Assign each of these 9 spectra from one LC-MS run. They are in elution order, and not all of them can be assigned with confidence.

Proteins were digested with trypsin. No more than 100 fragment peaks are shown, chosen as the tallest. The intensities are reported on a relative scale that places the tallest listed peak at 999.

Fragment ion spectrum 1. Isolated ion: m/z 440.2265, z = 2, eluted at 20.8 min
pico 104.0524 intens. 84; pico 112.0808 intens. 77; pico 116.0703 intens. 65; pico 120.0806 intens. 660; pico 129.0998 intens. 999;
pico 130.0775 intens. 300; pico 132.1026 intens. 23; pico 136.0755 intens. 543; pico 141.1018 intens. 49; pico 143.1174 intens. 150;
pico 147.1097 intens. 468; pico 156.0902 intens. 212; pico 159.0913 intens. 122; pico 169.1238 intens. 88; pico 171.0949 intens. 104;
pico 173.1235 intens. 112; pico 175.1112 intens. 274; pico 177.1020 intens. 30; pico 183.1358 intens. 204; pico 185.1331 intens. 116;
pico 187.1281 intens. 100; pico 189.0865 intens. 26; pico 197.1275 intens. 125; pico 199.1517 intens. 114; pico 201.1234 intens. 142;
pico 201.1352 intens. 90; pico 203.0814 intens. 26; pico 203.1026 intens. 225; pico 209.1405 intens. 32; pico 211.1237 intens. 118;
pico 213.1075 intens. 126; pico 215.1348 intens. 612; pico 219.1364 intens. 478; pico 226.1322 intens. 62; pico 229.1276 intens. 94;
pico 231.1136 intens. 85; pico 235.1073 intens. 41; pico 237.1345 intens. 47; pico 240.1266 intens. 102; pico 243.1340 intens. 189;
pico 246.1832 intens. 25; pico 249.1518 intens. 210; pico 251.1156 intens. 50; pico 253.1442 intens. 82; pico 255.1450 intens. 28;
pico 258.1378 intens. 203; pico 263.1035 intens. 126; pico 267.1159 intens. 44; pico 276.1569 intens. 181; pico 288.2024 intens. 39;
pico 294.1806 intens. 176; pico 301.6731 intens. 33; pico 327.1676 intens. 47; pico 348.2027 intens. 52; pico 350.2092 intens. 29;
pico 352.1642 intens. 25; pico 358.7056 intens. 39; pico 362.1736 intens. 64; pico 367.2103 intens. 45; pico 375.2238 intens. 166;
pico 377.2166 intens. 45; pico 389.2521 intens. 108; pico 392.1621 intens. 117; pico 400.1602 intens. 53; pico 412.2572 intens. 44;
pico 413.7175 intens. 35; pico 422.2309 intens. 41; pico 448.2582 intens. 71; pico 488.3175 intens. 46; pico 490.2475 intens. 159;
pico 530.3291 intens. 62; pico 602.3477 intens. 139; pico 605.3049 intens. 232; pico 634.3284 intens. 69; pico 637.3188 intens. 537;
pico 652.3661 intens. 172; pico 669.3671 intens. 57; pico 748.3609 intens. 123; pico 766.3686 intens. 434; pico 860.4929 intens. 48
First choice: LEFDVEK
Confidence in the match: about even, 50%
Also possible: IEFDVEK (about even, 50%)
Ion assignments (best match):
ion	m/z
y2	276.1569
y3	375.2238
y4	490.2475
y5	637.3188
y6	766.3686
b2	243.1340
y6-H2O	748.3609
a2	215.1348
FDV internal	362.1736
imm F	120.0806

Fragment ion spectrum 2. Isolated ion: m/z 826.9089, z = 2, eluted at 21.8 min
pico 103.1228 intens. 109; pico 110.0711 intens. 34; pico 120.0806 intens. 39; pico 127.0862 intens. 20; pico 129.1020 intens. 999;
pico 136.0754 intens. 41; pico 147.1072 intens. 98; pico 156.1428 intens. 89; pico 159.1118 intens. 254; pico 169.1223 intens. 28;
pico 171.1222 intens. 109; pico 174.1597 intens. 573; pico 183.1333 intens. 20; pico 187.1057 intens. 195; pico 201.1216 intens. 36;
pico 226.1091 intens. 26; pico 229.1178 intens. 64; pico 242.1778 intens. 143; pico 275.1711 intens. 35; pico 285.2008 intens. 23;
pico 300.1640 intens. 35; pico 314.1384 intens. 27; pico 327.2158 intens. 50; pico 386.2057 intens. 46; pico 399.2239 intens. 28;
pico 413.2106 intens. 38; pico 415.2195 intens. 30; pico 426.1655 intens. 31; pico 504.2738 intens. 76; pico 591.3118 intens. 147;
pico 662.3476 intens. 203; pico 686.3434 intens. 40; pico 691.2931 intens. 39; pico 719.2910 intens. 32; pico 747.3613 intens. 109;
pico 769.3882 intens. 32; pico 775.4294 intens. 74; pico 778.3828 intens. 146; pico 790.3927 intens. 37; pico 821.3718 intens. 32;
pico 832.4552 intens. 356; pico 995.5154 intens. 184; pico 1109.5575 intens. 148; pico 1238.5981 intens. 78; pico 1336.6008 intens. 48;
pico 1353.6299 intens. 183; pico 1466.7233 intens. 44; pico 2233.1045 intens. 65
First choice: SVIDENYGLASTQQK
Confidence in the match: almost certain, 99%
Ion assignments:
ion	m/z
y2	275.1711
y4	504.2738
y5	591.3118
y6	662.3476
y7	775.4294
y8	832.4552
y9	995.5154
y10	1109.5575
y11	1238.5981
y12	1353.6299
y13	1466.7233
b2	187.1057
b4	415.2195
b7	821.3718
y1-H2O	129.1020
y3-NH3	386.2057
y12-NH3	1336.6008
a2	159.1118
ID-CO internal	201.1216
ID internal	229.1178
imm Y	136.0754

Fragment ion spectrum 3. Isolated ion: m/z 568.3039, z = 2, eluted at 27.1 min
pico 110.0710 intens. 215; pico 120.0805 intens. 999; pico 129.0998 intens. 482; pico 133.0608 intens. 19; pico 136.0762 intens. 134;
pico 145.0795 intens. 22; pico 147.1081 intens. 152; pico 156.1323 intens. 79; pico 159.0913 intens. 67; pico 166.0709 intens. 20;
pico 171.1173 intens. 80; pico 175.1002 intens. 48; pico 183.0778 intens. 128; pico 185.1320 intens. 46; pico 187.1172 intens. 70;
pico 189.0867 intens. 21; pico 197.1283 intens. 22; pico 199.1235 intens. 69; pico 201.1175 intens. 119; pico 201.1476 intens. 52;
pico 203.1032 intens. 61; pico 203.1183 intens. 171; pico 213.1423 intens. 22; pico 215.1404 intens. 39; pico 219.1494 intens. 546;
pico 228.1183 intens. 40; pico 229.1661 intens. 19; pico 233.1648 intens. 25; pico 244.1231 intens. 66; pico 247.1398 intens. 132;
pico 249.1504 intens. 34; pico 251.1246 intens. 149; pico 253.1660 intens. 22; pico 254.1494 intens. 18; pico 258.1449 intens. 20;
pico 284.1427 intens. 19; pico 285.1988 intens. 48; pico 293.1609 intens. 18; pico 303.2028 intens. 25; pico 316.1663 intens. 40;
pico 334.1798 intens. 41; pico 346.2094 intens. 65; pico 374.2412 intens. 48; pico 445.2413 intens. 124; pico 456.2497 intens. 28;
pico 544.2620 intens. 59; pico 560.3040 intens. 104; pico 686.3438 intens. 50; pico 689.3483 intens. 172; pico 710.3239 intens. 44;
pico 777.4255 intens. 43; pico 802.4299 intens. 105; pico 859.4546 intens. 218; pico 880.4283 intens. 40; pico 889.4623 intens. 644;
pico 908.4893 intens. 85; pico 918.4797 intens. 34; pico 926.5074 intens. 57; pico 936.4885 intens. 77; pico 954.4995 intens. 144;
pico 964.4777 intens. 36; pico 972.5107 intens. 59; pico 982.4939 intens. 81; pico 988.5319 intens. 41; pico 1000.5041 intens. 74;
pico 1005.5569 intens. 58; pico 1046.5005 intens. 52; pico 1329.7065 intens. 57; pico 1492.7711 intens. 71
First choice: FVSLEDVQAK
Confidence in the match: almost certain, 99%
Ion assignments:
ion	m/z
y3	346.2094
y5	560.3040
y6	689.3483
y7	802.4299
y8	889.4623
y8++	445.2413
y9	988.5319
b3	334.1798
b3-H2O	316.1663
a2	219.1494
imm F	120.0805

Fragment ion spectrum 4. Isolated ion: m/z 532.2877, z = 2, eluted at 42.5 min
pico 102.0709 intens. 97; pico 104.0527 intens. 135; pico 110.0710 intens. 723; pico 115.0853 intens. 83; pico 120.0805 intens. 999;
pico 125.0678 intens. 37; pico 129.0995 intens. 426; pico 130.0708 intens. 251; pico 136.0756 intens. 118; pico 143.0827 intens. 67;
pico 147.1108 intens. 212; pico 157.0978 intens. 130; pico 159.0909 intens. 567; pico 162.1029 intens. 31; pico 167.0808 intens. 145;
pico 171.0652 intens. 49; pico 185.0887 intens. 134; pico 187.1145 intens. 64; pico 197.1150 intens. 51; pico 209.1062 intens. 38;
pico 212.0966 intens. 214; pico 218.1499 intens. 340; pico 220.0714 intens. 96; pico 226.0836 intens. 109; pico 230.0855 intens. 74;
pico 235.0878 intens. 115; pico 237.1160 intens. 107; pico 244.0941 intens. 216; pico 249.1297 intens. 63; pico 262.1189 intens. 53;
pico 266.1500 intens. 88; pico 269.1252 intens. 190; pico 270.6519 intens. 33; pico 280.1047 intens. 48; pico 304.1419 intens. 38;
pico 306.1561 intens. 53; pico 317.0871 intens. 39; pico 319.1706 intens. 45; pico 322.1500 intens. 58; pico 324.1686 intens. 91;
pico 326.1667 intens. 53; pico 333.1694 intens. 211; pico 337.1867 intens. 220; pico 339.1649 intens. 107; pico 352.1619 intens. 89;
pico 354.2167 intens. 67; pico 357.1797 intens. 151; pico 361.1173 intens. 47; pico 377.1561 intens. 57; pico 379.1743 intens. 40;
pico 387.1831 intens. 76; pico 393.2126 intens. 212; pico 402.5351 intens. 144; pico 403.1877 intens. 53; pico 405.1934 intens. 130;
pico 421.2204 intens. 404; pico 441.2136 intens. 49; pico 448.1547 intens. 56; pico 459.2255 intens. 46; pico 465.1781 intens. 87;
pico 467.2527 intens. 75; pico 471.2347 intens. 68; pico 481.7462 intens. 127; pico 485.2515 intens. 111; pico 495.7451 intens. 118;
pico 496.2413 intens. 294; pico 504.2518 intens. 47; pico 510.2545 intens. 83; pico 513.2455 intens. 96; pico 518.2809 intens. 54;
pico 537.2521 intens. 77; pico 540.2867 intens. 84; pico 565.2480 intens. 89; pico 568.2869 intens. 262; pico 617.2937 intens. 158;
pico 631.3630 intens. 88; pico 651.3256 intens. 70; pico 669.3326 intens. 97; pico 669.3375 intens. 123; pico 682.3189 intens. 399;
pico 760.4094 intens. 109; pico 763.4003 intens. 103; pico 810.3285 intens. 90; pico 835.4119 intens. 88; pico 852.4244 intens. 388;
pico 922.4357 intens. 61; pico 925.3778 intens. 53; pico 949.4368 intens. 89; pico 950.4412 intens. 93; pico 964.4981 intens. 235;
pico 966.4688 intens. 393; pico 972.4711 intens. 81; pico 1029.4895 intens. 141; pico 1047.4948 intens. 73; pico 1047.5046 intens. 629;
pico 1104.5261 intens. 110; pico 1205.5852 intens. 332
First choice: VGFEILEEK
Confidence in the match: highly likely, 90%
Ion assignments:
ion	m/z
y1	147.1108
y3	405.1934
y4	518.2809
y5	631.3630
y6	760.4094
y8	964.4981
b2	157.0978
y3-H2O	387.1831
imm F	120.0805

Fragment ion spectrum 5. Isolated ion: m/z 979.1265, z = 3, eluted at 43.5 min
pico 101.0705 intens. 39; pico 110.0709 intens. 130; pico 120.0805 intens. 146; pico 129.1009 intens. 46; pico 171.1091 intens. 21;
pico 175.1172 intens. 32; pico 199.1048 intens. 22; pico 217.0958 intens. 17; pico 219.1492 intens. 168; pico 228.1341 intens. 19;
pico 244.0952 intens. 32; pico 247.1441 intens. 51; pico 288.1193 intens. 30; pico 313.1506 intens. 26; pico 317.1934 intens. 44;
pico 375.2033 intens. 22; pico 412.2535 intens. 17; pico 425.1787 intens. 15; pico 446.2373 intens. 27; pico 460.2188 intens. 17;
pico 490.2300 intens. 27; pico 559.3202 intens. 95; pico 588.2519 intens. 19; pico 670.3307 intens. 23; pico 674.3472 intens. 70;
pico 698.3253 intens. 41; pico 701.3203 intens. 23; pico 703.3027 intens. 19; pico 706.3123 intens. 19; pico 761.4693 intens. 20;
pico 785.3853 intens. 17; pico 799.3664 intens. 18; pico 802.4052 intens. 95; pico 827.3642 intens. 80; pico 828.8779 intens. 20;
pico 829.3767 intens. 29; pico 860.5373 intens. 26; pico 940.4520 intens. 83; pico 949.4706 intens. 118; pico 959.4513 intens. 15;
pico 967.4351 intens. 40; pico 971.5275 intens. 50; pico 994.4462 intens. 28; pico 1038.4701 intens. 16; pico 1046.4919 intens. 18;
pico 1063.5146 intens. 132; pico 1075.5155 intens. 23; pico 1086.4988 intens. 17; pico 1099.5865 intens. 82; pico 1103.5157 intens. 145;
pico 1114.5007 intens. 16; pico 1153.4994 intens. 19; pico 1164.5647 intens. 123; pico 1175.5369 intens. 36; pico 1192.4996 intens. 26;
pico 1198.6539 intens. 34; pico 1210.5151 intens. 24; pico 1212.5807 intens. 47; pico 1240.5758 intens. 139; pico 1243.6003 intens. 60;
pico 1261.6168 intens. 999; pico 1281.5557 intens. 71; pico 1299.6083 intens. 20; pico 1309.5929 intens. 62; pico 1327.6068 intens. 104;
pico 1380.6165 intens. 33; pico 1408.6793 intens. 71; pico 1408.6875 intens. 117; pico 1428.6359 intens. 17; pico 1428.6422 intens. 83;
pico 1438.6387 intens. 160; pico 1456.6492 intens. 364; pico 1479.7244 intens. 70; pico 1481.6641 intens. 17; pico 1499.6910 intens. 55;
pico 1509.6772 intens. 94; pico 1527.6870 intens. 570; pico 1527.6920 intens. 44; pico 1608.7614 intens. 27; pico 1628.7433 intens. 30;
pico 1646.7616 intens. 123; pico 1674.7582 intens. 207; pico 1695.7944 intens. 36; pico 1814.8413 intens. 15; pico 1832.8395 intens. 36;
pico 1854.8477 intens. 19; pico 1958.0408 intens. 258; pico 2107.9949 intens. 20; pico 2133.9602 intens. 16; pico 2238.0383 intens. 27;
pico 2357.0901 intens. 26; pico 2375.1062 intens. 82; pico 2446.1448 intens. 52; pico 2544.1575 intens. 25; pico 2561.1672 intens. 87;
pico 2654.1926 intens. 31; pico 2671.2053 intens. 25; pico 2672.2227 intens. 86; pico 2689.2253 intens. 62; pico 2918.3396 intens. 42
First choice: FVQDAHELYHSEAFPTNFQDLEAAR
Confidence in the match: almost certain, 99%
Ion assignments:
ion	m/z
y1	175.1172
y3	317.1934
y4	446.2373
y5	559.3202
y6	674.3472
y7	802.4052
y8	949.4706
y9	1063.5146
y10	1164.5647
y11	1261.6168
y12	1408.6875
y13	1479.7244
y14	1608.7614
y15	1695.7944
y19	2238.0383
y20	2375.1062
y21	2446.1448
y22	2561.1672
y23	2689.2253
b2	247.1441
b3	375.2033
b4	490.2300
b6	698.3253
b7	827.3642
b8	940.4520
b9	1103.5157
b10	1240.5758
b11	1327.6068
b12	1456.6492
b13	1527.6870
b14	1674.7582
b18	2133.9602
y7-NH3	785.3853
y9-NH3	1046.4919
y11-H2O	1243.6003
y16-H2O	1814.8413
y20-H2O	2357.0901
y22-NH3	2544.1575
y23-H2O	2671.2053
b9-NH3	1086.4988
b11-H2O	1309.5929
b12-H2O	1438.6387
b13-H2O	1509.6772
b14-H2O++	828.8779
b16-H2O	1854.8477
b23-H2O	2672.2227
a2	219.1492
a6	670.3307
a9	1075.5155
a10	1212.5807
a11	1299.6083
a13	1499.6910
a14	1646.7616
VQ internal	228.1341
QD internal	244.0952
SEA internal	288.1193
PTN internal	313.1506
HSEA internal	425.1787
FPTN internal	460.2188
PTNFQD internal	703.3027
imm Q	101.0705
imm H	110.0709
imm F	120.0805
b14-H2O++ isotope	829.3767

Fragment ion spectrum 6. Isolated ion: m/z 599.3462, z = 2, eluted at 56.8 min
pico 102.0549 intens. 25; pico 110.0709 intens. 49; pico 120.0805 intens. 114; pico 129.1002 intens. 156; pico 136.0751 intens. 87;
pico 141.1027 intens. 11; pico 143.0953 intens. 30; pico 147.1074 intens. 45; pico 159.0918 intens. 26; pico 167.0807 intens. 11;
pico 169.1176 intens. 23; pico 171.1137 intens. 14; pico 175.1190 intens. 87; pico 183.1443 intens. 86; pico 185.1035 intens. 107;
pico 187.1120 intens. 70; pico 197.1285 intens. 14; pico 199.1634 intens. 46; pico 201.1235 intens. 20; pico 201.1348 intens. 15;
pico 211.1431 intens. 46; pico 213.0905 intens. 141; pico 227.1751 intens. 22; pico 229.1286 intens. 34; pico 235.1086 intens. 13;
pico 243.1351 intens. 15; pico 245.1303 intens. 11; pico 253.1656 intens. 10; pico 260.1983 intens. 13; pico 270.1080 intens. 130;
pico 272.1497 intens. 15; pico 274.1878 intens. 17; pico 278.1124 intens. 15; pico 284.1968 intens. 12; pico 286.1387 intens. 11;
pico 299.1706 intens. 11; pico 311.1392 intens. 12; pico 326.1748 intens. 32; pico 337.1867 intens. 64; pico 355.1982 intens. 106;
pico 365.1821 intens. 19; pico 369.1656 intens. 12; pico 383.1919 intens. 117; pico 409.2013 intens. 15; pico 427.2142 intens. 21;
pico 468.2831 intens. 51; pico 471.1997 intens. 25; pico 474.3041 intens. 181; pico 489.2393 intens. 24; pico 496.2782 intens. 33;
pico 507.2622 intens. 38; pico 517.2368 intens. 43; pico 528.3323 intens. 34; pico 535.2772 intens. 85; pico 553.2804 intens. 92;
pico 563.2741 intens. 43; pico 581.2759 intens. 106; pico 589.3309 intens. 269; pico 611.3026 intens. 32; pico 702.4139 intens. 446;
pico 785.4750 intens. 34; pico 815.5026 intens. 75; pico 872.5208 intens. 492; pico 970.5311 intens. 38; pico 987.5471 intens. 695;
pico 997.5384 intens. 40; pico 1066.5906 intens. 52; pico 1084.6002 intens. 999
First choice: IPDGLLDSLVR
Confidence in the match: almost certain, 99%
Ion assignments:
ion	m/z
y1	175.1190
y2	274.1878
y4	474.3041
y5	589.3309
y6	702.4139
y7	815.5026
y8	872.5208
y9	987.5471
y10	1084.6002
b2	211.1431
b3	326.1748
b4	383.1919
b5	496.2782
y10-H2O	1066.5906
b4-H2O	365.1821
a4	355.1982
a5	468.2831
GL internal	171.1137
SL internal	201.1235
LL internal	227.1751
PDG internal	270.1080
GLL internal	284.1968
DGL internal	286.1387
PDGLLD internal	611.3026

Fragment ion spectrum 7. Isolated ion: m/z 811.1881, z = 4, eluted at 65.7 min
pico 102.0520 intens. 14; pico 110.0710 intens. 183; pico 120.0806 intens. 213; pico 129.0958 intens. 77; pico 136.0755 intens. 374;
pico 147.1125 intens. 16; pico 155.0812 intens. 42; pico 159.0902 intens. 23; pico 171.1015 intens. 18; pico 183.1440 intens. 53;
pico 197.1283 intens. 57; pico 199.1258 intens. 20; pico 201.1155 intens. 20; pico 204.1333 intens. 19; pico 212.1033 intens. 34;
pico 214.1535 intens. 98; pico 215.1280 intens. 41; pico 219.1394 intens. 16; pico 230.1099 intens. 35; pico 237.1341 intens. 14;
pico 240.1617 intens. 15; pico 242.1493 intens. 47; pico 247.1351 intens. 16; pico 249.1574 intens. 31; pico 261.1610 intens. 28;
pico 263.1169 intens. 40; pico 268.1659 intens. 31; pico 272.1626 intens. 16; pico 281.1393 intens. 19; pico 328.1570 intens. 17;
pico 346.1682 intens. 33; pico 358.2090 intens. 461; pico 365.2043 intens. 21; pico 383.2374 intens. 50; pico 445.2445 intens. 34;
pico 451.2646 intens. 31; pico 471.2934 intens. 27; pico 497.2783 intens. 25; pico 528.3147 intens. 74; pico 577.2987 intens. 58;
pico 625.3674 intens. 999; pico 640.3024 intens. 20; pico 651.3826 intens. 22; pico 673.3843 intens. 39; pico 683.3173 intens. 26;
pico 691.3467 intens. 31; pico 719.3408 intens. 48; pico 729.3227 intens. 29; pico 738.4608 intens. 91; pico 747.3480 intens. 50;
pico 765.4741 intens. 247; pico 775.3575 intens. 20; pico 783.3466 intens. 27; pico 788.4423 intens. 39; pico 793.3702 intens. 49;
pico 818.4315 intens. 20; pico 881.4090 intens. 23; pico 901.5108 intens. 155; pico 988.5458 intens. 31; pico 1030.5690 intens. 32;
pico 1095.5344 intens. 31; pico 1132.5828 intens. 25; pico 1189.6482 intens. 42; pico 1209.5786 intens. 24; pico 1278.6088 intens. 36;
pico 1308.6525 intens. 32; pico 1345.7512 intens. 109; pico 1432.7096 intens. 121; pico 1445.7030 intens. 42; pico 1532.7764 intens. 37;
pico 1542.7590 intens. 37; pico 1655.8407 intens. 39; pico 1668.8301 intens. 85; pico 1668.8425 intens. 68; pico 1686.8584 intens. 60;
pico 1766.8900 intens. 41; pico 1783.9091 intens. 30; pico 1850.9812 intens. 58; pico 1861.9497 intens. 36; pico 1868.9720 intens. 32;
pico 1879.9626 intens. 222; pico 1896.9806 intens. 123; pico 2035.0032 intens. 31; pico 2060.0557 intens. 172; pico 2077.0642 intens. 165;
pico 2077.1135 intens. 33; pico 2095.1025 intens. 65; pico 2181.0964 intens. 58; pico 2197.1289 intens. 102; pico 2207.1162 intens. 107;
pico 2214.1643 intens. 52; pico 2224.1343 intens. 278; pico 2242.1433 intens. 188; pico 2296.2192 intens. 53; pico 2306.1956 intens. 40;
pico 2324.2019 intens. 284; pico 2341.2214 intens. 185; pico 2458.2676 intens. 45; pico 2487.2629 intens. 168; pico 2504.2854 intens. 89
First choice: QLLNSLHLETGEDVHPIPTFVYLPGLPGGK
Confidence in the match: highly likely, 90%
Ion assignments:
ion	m/z
y1	147.1125
y2	204.1333
y4	358.2090
y5	471.2934
y6	528.3147
y7	625.3674
y8	738.4608
y9	901.5108
y9++	451.2646
y13	1345.7512
y13++	673.3843
b2	242.1493
b15	1686.8584
b16	1783.9091
b17	1896.9806
b19	2095.1025
b20	2242.1433
b21	2341.2214
b22	2504.2854
y22-NH3	2306.1956
b6-H2O	651.3826
b7-H2O	788.4423
b9-H2O	1030.5690
b10-NH3	1132.5828
b13-H2O	1432.7096
b14-NH3	1532.7764
b15-H2O	1668.8301
b16-NH3	1766.8900
b17-NH3	1879.9626
b19-H2O	2077.0642
b20-H2O	2224.1343
b21-NH3	2324.2019
b22-NH3	2487.2629
a2	214.1535
a20	2214.1643
PG internal	155.0812
PGG internal	212.1033
VH internal	237.1341
LPG internal	268.1659
PTFV internal	445.2445
imm H	110.0710
imm F	120.0806
imm Y	136.0755

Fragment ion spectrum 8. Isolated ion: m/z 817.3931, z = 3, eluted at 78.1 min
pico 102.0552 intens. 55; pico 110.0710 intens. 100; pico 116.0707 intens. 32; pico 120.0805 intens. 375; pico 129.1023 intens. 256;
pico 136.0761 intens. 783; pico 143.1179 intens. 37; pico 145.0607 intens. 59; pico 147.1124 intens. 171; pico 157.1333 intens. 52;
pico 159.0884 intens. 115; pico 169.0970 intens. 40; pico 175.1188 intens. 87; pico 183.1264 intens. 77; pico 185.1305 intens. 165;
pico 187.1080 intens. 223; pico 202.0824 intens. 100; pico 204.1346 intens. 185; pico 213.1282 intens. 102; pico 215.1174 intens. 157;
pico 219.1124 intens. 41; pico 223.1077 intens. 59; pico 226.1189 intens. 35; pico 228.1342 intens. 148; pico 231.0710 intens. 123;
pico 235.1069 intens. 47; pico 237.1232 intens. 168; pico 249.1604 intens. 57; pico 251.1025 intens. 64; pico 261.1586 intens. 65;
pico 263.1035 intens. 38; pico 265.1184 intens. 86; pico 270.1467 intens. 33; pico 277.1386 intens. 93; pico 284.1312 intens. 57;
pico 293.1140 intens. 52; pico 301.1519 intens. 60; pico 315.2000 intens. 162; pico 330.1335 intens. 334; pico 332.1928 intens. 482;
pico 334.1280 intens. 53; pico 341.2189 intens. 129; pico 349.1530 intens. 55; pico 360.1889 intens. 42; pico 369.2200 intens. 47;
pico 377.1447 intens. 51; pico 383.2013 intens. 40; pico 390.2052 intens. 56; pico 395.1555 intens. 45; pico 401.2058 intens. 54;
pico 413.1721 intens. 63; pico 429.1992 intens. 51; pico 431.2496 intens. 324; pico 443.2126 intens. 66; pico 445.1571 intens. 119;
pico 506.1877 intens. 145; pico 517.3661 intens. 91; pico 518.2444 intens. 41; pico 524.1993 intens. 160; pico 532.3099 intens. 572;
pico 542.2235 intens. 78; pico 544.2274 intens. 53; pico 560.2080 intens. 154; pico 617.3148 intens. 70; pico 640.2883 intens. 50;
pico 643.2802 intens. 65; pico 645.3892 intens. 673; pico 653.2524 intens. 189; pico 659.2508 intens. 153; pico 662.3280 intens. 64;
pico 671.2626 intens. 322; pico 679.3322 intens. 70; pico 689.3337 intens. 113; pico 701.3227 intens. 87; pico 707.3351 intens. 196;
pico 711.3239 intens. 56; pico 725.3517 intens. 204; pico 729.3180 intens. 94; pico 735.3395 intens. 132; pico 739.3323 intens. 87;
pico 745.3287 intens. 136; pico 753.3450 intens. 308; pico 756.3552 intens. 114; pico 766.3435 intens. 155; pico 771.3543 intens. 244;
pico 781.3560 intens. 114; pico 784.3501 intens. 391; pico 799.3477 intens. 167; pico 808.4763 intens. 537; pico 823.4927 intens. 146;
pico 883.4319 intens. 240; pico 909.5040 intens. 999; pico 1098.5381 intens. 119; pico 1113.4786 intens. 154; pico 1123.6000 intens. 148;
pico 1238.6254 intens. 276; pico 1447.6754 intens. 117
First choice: SGSYEFIVDDVDDVTYLTVGAGK
Confidence in the match: almost certain, 99%
Ion assignments:
ion	m/z
y1	147.1124
y2	204.1346
y4	332.1928
y6	532.3099
y7	645.3892
y9	909.5040
y11	1123.6000
y12	1238.6254
b2	145.0607
b4	395.1555
b5	524.1993
b6	671.2626
b7	784.3501
b10	1113.4786
y1-H2O	129.1023
y2-NH3	187.1080
b4-H2O	377.1447
b5-H2O	506.1877
b6-H2O	653.2524
b7-H2O	766.3435
a7	756.3552
SY-CO internal	223.1077
VGA internal	228.1342
TY-CO internal	237.1232
SY internal	251.1025
FI internal	261.1586
TY internal	265.1184
YE internal	293.1140
EFI internal	390.2052
VDDV internal	429.1992
IVDD internal	443.2126
DDVD internal	445.1571
imm E	102.0552
imm F	120.0805
imm Y	136.0761

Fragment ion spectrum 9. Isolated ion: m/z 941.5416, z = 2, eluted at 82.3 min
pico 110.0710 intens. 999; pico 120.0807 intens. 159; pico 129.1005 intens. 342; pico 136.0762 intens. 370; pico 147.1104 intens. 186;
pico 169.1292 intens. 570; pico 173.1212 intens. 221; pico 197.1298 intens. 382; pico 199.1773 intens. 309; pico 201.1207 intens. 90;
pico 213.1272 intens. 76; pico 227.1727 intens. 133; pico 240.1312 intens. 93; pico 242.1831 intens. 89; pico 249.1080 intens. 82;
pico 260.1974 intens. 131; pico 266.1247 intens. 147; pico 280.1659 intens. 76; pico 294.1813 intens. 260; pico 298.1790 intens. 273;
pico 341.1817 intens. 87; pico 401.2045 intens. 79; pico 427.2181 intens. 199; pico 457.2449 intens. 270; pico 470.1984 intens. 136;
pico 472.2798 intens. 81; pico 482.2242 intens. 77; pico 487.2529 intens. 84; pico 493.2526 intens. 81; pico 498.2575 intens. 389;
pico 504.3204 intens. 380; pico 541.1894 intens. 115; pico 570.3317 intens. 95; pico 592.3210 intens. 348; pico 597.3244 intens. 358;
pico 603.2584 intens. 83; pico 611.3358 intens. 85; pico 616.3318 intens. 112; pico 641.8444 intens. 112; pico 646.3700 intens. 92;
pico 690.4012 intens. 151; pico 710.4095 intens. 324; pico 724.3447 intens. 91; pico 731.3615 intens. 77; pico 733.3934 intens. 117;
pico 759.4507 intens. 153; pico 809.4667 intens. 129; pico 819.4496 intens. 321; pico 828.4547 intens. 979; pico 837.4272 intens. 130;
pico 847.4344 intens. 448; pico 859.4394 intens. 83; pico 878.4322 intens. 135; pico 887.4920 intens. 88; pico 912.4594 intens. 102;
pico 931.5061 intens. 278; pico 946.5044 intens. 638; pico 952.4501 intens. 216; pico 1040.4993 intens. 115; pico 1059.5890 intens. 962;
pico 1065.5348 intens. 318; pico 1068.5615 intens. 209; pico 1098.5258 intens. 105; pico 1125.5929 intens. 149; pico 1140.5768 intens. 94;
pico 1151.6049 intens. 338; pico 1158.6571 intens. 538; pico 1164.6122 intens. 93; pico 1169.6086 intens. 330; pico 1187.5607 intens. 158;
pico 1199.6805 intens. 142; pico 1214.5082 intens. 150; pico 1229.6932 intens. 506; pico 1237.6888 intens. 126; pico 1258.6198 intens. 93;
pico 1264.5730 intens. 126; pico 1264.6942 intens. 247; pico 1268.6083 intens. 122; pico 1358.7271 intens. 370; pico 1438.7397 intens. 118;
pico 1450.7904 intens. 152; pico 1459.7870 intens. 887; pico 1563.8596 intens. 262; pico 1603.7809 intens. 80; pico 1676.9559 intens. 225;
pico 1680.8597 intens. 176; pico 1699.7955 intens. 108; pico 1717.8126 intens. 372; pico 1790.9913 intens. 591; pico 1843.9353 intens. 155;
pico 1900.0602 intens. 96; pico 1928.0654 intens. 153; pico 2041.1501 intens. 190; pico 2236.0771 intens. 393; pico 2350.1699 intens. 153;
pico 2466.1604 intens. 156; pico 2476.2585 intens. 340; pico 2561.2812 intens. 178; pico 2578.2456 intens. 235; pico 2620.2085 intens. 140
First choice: LIPVTEAVLVNYIYFK
Confidence in the match: almost certain, 99%
Ion assignments:
ion	m/z
y1	147.1104
y2	294.1813
y3	457.2449
y4	570.3317
y5	733.3934
y6	847.4344
y7	946.5044
y8	1059.5890
y9	1158.6571
y10	1229.6932
y11	1358.7271
y12	1459.7870
y14++	828.4547
b2	227.1727
y14-H2O++	819.4496
PVT-H2O internal	280.1659
PVT internal	298.1790
VTEA internal	401.2045
PVTE internal	427.2181
PVTEA internal	498.2575
PVTEAV internal	597.3244
imm F	120.0807
imm Y	136.0762